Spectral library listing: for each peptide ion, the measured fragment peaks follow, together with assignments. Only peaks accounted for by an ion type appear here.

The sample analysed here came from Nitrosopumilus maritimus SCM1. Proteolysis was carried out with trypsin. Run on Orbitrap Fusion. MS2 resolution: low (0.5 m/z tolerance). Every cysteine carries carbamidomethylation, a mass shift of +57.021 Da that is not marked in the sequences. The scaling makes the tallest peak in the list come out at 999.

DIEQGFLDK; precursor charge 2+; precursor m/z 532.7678
120.1   100 Imm-F;
129.1   91 y1-H2O;
147.1   87 y1;
201.2   999 a2;
229.1   151 b2;
262.2   117 y2;
375.3   104 y3;
579.4   210 y5;
580.4   57 y5 M+1;
689.5   33 y6-H2O;
690.4   106 b6;
691.4   46 b6 M+1;
707.4   100 y6;
818.5   109 y7-H2O;
836.5   422 y7;
837.5   180 y7 M+1
Assignment confidence: firm